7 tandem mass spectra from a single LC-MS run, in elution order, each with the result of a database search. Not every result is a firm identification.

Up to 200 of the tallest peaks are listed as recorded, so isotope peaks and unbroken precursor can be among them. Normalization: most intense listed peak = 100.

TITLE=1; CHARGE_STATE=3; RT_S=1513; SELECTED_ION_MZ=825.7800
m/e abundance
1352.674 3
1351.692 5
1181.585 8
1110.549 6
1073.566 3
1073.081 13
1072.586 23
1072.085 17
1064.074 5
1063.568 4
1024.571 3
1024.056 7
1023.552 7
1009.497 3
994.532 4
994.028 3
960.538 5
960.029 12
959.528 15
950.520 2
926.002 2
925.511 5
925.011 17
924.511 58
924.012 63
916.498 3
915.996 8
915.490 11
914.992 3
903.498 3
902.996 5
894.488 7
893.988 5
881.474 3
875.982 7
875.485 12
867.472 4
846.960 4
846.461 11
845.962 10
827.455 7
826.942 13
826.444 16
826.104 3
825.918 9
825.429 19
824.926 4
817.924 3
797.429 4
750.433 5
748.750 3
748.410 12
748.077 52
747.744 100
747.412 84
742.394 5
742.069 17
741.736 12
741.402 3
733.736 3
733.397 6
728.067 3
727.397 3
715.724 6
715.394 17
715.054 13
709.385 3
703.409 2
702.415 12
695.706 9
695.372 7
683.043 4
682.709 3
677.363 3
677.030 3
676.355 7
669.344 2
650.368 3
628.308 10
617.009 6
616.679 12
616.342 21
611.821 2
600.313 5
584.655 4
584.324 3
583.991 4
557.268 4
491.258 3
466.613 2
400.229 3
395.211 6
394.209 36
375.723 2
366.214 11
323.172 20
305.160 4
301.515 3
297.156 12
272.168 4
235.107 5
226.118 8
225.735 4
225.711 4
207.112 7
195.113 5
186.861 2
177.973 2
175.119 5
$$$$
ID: YAPPQAPPPQQPPAQRPPRQPR with an M+1 precursor
Confidence: 99%
Could also be: none
Calculated monoisotopic mass: 2473.3091 Da
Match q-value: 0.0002
Measured neutral mass: 2474.318 Da (M+1 peak)
Labelled peaks: 175.119 is y1+, 207.112 is a2+, 235.107 is b2+, 272.168 is y2+, 297.156 is internal PQA, 323.172 is internal PPQ, 375.723 is y6++, 394.209 is internal APPQ, 395.211 is internal APPQ iso1, 400.229 is y3+, 491.258 is internal PPQAP, 557.268 is b5+, 600.313 is a6+, 628.308 is b6+, 650.368 is y11++, 715.054 is y19+++, 715.394 is y19+++ iso1, 715.724 is y19+++ iso2, 733.397 is y6-NH3+, 747.412 is y20+++, 747.744 is y20+++ iso1, 748.077 is y20+++ iso2, 748.410 is y20+++ iso3, 750.433 is y6+, 875.485 is y15++, 875.982 is y15++ iso1, 915.490 is y16-NH3++, 915.996 is y16-NH3++ iso1, 916.498 is y16-NH3++ iso2, 924.012 is y16++, 924.511 is y16++ iso1, 925.011 is y16++ iso2, 925.511 is y16++ iso3, 959.528 is y17++, 960.029 is y17++ iso1, 960.538 is y17++ iso2, 1023.552 is y18++, 1024.056 is y18++ iso1, 1063.568 is y19-NH3++, 1064.074 is y19-NH3++ iso1, 1072.085 is y19++, 1072.586 is y19++ iso1, 1073.081 is y19++ iso2, 1351.692 is b13-H2O+, 1352.674 is b13-NH3+

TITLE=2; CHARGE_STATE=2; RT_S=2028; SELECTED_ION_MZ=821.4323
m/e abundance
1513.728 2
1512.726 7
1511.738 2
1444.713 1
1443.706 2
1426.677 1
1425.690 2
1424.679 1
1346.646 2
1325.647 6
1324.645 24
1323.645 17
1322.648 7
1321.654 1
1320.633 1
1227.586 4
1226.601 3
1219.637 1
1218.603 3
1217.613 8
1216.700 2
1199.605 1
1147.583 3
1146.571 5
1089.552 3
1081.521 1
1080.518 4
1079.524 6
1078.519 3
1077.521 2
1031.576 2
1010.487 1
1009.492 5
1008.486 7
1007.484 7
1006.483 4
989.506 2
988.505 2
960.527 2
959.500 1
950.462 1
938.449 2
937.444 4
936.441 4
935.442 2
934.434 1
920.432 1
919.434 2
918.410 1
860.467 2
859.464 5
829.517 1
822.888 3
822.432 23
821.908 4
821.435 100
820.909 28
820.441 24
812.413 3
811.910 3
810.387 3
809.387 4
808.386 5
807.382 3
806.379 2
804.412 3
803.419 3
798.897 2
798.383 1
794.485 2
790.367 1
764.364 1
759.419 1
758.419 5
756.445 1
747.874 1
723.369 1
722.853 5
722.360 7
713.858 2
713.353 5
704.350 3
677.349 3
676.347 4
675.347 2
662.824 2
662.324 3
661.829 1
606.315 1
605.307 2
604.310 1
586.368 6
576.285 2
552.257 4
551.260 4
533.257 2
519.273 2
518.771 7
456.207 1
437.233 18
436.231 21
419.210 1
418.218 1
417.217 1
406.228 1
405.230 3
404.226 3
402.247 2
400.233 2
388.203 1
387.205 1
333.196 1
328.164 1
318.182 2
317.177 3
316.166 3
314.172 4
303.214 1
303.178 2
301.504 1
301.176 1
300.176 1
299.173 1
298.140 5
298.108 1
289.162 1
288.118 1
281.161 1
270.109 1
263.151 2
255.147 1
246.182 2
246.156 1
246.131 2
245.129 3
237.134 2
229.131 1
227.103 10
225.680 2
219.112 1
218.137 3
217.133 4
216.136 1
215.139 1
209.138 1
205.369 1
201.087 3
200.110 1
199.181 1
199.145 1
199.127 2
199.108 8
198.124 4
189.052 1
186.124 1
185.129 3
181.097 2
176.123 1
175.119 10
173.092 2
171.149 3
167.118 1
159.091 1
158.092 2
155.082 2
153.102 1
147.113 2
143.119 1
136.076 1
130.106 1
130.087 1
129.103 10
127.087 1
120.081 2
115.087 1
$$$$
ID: VVPEAGTETGDALVQR
Confidence: 99%
Could also be: none
Calculated monoisotopic mass: 1640.8370 Da
Precursor error: +8.0 ppm
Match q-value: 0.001
Measured neutral mass: 1640.850 Da
Termini: one end was not made by the enzyme
Labelled peaks: 158.092 is y1-NH3+, 171.149 is a2+, 175.119 is y1+, 176.123 is y1+ iso1, 199.145 is b2+, 303.178 is y2+, 402.247 is y3+, 586.368 is y5+, 713.353 is y14-H2O++, 713.858 is y14-H2O++ iso1, 722.360 is y14++, 758.419 is y7+, 759.419 is y7+ iso1, 859.464 is y8+, 860.467 is y8+ iso1, 988.505 is y9+, 989.506 is y9+ iso1, 1089.552 is y10+, 1146.571 is y11+, 1147.583 is y11+ iso1, 1199.605 is y12-H2O+, 1217.613 is y12+, 1321.654 is b14-H2O+, 1346.646 is y13+, 1425.690 is y14-H2O+, 1443.706 is y14+, 1444.713 is y14+ iso1

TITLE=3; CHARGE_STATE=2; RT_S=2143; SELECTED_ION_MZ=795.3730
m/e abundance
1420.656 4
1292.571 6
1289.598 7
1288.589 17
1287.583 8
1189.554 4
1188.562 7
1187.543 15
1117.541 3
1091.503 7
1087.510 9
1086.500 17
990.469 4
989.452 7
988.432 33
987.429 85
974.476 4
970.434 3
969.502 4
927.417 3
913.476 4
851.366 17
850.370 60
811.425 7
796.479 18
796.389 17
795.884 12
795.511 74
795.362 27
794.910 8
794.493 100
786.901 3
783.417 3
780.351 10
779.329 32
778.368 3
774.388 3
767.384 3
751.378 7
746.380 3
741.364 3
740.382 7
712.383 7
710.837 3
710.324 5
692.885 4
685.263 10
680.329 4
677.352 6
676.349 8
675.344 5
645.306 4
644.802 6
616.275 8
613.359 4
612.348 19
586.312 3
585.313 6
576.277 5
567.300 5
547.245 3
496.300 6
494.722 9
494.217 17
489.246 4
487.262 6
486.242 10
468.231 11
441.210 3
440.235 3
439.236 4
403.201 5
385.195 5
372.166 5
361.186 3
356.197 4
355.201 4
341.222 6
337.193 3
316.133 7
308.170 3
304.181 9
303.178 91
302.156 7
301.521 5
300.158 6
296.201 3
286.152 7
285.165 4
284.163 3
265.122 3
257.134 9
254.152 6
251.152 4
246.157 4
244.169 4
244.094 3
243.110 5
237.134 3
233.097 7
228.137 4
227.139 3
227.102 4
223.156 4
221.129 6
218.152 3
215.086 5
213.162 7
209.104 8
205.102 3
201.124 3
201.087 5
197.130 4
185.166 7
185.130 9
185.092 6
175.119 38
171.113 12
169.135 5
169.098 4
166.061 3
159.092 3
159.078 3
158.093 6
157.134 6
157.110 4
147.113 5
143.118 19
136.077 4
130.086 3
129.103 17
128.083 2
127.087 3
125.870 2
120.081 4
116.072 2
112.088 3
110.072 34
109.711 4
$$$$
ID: GLMTTVHAYTN[-17.0265]DQR
Confidence: 70%
Could also be: none of these - 30%
Measured neutral mass: 1588.731 Da
Labelled peaks: 110.072 is immonium H, 112.088 is immonium R-NH3, 136.077 is immonium Y, 143.118 is a2+, 157.110 is y1-H2O+, 158.093 is y1-NH3+, 171.113 is b2+, 175.119 is y1+, 201.124 is internal TV, 205.102 is internal MT-CO, 209.104 is internal HA, 215.086 is internal MT-H2O, 233.097 is internal MT, 237.134 is internal VH, 244.094 is internal DQ, 285.165 is y2-H2O+, 286.152 is y2-NH3+, 302.156 is b3+, 303.178 is y2+, 304.181 is y2+ iso1, 308.170 is internal VHA, 372.166 is internal HAY, 385.195 is b4-H2O+, 403.201 is b4+, 486.242 is b5-H2O+, 494.217 is y8++, 494.722 is y8++ iso1, 585.313 is b6-H2O+, 586.312 is b6-H2O+ iso1, 616.275 is y5+, 644.802 is y11++, 645.306 is y11++ iso1, 710.324 is y12++, 712.383 is a7+, 740.382 is b7+, 779.329 is y6+, 783.417 is a8+, 811.425 is b8+, 850.370 is y7+, 851.366 is y7+ iso1, 974.476 is b9+, 987.429 is y8+, 988.432 is y8+ iso1, 1086.500 is y9+, 1087.510 is y9+ iso1, 1187.543 is y10+, 1287.583 is b12+, 1288.589 is y11+, 1289.598 is y11+ iso1

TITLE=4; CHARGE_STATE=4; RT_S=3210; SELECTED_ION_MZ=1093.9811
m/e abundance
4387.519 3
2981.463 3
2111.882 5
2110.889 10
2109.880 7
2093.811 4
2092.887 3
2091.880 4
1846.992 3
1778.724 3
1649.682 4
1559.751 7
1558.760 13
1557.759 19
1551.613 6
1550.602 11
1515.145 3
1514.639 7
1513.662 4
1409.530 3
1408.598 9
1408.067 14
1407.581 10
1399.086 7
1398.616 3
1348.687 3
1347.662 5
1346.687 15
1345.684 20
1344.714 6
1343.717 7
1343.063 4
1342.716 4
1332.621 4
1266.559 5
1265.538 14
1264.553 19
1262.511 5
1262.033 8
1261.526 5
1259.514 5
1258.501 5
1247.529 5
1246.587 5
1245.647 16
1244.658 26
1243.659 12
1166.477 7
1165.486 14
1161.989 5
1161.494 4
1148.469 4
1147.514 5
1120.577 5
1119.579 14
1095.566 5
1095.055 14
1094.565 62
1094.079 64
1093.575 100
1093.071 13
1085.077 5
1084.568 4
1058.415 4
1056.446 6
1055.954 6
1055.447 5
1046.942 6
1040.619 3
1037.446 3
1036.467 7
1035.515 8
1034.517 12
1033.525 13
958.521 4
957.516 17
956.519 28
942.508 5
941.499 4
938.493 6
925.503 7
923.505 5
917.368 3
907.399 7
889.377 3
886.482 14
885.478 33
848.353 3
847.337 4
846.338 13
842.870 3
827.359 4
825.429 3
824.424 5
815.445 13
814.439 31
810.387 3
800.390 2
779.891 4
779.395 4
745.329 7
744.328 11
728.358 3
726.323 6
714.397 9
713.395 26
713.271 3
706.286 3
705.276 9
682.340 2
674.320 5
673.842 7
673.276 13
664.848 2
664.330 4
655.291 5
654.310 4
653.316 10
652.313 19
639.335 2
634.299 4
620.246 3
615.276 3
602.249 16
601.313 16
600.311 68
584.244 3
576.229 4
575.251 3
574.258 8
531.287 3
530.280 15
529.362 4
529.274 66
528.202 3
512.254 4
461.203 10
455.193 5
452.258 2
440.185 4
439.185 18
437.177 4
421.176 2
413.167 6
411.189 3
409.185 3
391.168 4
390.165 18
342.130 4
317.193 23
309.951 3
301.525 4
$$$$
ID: ESTHFAAYEEVPEGHFYDPDAEYEPDPEYAATLAPDAAR with an M+2 precursor
Confidence: 99%
Could also be: none
Calculated monoisotopic mass: 4369.8876 Da
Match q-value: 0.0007
Taxon: Streptomyces peucetius
Measured neutral mass: 4371.895 Da (M+2 peak)
Labelled peaks: 317.193 is y3+, 342.130 is internal EPD, 390.165 is internal YEP, 391.168 is internal YEP iso1, 413.167 is internal PDAE, 437.177 is b4-H2O+, 439.185 is internal EPDP, 440.185 is internal EPDP iso1, 455.193 is b4+, 461.203 is internal PEYA, 512.254 is y5-NH3+, 529.274 is y5+, 530.280 is y5+ iso1, 531.287 is y5+ iso2, 576.229 is internal PDAEY, 584.244 is b5-H2O+, 600.311 is y6+, 601.313 is y6+ iso1, 602.249 is b5+, 655.291 is b6-H2O+, 664.330 is y13-H2O++, 705.276 is internal PDAEYE, 713.395 is y7+, 714.397 is y7+ iso1, 726.323 is b7-H2O+, 744.328 is b7+, 745.329 is b7+ iso1, 814.439 is y8+, 815.445 is y8+ iso1, 842.870 is b15++, 885.478 is y9+, 886.482 is y9+ iso1, 889.377 is b8-H2O+, 907.399 is b8+, 938.493 is y10-H2O+, 956.519 is y10+, 957.516 is y10+ iso1, 958.521 is y10+ iso2, 1036.467 is y28+++, 1055.447 is b18++, 1055.954 is b18++ iso1, 1119.579 is y11+, 1120.577 is y11+ iso1, 1161.494 is b20++, 1161.989 is b20++ iso1, 1165.486 is b10+, 1261.526 is b22++, 1262.033 is b22++ iso1, 1264.553 is b11+, 1345.684 is y13+, 1346.687 is y13+ iso1, 1407.581 is b24++, 1557.759 is y15+, 1558.760 is y15+ iso1, 1559.751 is y15+ iso2, 2091.880 is b18-H2O+, 2092.887 is b18-H2O+ iso1, 2109.880 is b18+, 2110.889 is b18+ iso1, 2111.882 is b18+ iso2

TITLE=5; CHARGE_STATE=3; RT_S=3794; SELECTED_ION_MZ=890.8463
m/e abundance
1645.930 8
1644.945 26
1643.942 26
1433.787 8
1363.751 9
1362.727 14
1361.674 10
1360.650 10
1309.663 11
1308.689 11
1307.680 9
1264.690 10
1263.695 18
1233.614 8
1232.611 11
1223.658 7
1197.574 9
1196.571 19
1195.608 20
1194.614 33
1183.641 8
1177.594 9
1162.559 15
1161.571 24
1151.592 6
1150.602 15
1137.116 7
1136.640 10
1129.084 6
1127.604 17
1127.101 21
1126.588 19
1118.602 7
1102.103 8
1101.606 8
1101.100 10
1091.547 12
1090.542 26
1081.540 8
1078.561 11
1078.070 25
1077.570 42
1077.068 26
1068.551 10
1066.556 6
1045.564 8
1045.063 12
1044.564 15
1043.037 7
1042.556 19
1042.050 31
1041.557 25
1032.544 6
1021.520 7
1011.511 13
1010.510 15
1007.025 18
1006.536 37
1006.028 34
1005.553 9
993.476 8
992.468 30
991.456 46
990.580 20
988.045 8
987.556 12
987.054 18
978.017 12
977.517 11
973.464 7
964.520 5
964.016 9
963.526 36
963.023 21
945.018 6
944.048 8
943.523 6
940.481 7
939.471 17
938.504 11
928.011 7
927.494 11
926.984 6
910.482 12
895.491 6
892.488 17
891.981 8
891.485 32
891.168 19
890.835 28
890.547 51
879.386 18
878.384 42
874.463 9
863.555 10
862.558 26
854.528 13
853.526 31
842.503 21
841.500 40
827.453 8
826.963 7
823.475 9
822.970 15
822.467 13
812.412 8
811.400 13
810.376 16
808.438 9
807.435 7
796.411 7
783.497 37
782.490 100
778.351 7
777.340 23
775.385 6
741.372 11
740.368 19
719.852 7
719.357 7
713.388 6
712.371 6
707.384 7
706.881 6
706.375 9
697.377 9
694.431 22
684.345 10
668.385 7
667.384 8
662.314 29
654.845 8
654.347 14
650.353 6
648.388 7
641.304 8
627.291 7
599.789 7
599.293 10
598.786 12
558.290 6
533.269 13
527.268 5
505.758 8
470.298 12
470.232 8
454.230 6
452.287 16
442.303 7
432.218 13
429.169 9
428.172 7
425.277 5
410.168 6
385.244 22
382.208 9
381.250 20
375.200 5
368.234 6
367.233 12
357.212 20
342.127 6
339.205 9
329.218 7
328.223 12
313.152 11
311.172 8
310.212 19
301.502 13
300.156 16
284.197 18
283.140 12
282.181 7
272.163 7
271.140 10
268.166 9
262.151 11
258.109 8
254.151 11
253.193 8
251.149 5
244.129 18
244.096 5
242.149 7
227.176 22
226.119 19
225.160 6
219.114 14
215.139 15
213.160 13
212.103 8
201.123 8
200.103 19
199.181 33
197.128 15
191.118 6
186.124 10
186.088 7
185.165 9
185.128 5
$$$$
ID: LLTAALDSGK[+57.0215]PLAVLC[+57.0215]HAPAALLAAR
Confidence: 70%
Could also be: none of these - 30%
Measured neutral mass: 2669.517 Da
Labelled peaks: 199.181 is a2+, 226.119 is internal TAA-H2O, 227.176 is b2+, 244.129 is internal TAA, 282.181 is internal PLA, 284.197 is internal LAV, 300.156 is internal ALD, 310.212 is b3-H2O+, 311.172 is internal APAA, 328.223 is b3+, 357.212 is internal LTAA, 381.250 is b4-H2O+, 442.303 is a5+, 452.287 is b5-H2O+, 470.298 is b5+, 782.490 is y8+, 783.497 is y8+ iso1, 822.467 is y16++, 822.970 is y16++ iso1, 823.475 is y16++ iso2, 853.526 is y9+, 854.528 is y9+ iso1, 890.835 is precursor+++, 891.168 is precursor+++ iso1, 943.523 is y18++, 945.018 is b18++, 987.054 is y19++, 987.556 is y19++ iso1, 990.580 is y10+, 1044.564 is y20++, 1045.063 is y20++ iso1, 1045.564 is y20++ iso2, 1101.100 is y21++, 1101.606 is y21++ iso1, 1102.103 is y21++ iso2, 1136.640 is y22++, 1150.602 is y11+, 1263.695 is y12+, 1264.690 is y12+ iso1, 1433.787 is y14+, 1643.942 is y16+, 1644.945 is y16+ iso1

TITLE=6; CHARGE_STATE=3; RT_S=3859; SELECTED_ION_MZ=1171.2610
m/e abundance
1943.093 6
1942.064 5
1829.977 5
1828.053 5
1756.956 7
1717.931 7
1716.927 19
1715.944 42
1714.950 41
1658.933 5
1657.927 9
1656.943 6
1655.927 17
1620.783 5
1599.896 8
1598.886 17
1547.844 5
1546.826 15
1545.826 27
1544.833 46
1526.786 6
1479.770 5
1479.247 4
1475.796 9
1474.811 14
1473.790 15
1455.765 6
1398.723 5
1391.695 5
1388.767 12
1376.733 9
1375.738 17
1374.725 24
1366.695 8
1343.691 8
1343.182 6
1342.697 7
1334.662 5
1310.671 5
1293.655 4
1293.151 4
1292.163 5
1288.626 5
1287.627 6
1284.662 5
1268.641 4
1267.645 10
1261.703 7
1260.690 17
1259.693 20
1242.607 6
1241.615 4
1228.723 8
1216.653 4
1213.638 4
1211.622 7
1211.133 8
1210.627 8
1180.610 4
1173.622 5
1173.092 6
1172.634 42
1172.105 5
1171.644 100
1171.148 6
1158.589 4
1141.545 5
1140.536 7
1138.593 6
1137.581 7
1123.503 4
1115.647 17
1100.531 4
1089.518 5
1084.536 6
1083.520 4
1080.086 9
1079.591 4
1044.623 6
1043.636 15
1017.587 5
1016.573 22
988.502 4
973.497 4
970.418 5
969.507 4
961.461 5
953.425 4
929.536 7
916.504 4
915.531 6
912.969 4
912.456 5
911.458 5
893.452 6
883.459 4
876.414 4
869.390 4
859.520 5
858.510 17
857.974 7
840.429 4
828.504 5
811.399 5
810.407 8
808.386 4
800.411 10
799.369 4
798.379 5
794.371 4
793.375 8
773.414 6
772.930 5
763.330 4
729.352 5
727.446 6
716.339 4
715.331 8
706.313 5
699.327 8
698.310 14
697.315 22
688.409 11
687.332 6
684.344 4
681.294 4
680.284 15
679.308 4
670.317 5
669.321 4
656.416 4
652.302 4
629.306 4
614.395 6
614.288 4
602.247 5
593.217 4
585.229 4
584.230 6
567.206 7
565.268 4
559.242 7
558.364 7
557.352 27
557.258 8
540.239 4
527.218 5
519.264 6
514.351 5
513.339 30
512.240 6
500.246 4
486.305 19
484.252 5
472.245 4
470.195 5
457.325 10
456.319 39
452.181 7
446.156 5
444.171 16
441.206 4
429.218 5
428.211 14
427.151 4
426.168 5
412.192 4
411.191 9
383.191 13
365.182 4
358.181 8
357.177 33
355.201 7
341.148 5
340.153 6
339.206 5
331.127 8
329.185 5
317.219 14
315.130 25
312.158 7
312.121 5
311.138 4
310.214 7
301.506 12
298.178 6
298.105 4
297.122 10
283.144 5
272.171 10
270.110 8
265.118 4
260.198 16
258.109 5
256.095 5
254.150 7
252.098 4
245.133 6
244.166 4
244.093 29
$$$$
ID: INEAEGTITYFDSENIGIAVDSEK[+57.0215]GLMTPVIK
Confidence: 65%
Could also be: none of these - 35%
Measured neutral mass: 3510.761 Da
Labelled peaks: 258.109 is internal AEG, 260.198 is y2+, 297.122 is internal NEA-H2O, 298.178 is internal TPV, 310.214 is internal PVI, 315.130 is internal NEA, 329.185 is a3+, 331.127 is internal SEN, 340.153 is b3-NH3+, 357.177 is b3+, 358.181 is b3+ iso1, 411.191 is b4-NH3+, 412.192 is b4-NH3+ iso1, 426.168 is internal YFD, 428.211 is b4+, 429.218 is internal MTPV, 444.171 is internal NEAE, 446.156 is internal DSEN, 456.319 is y4+, 457.325 is y4+ iso1, 527.218 is internal TYFD, 540.239 is b5-NH3+, 557.258 is b5+, 614.288 is b6+, 687.332 is a7+, 688.409 is y6+, 697.315 is b7-H2O+, 715.331 is b7+, 716.339 is b7+ iso1, 772.930 is y14++, 810.407 is b8-H2O+, 811.399 is b8-NH3+, 857.974 is y16++, 858.510 is y8+, 859.520 is y8+ iso1, 911.458 is b9-H2O+, 912.456 is b9-H2O+ iso1, 1043.636 is y9+, 1079.591 is y20++, 1080.086 is y20++ iso1, 1210.627 is y22++, 1211.133 is y22++ iso1, 1259.693 is y11+, 1260.690 is y11+ iso1, 1261.703 is y11+ iso2, 1292.163 is y23++, 1342.697 is y24++, 1374.725 is y12+, 1375.738 is y12+ iso1, 1376.733 is y12+ iso2, 1455.765 is y13-H2O+, 1473.790 is y13+, 1544.833 is y14+, 1545.826 is y14+ iso1, 1546.826 is y14+ iso2, 1657.927 is y15+, 1658.933 is y15+ iso1, 1714.950 is y16+, 1715.944 is y16+ iso1, 1828.053 is y17+, 1942.064 is y18+

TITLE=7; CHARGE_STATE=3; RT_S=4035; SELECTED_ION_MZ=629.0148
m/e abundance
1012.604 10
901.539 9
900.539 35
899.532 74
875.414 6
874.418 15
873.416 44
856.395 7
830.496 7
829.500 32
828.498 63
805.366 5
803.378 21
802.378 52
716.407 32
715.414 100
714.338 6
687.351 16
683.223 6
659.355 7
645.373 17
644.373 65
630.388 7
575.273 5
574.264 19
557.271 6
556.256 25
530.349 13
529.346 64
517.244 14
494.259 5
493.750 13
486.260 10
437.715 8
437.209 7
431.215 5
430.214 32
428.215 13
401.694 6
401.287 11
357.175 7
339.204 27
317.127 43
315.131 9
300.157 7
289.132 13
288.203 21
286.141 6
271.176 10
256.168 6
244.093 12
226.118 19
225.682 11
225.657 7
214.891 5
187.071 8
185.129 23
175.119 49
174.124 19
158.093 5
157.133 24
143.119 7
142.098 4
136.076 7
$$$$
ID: [+57.0215]-VC[+57.0215]LSGLDAIALADQLIR
Confidence: 90%
Could also be: none
Calculated monoisotopic mass: 1884.0139 Da
Precursor error: +4.6 ppm
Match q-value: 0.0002
Taxon: Streptomyces peucetius
Measured neutral mass: 1884.023 Da
Labelled peaks: 157.133 is internal AI-CO, 158.093 is y1-NH3+, 175.119 is y1+, 185.129 is internal AI, 187.071 is internal DA, 244.093 is internal DQ, 271.176 is y2-NH3+, 286.141 is internal GLD, 288.203 is y2+, 289.132 is a2+, 300.157 is internal LDA, 315.131 is internal ADQ, 317.127 is b2+, 357.175 is internal DQL, 401.287 is y3+, 428.215 is internal LADQ, 430.214 is b3+, 431.215 is b3+ iso1, 517.244 is b4+, 529.346 is y4+, 530.349 is y4+ iso1, 556.256 is b5-H2O+, 574.264 is b5+, 644.373 is y5+, 645.373 is y5+ iso1, 659.355 is a6+, 687.351 is b6+, 715.414 is y6+, 802.378 is b7+, 803.378 is b7+ iso1, 828.498 is y7+, 829.500 is y7+ iso1, 873.416 is b8+, 874.418 is b8+ iso1, 875.414 is b8+ iso2, 899.532 is y8+, 900.539 is y8+ iso1, 901.539 is y8+ iso2, 1012.604 is y9+

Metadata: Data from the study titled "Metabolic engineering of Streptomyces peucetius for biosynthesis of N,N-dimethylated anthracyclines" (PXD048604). The specimen is from Streptomyces peucetius subsp. caesius. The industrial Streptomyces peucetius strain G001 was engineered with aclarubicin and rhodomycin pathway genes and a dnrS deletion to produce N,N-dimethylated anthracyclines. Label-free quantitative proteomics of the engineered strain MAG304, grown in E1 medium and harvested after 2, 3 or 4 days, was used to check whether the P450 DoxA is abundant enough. The digest was prepared with trypsin. How were the spectra acquired? On Q Exactive HF, using HCD.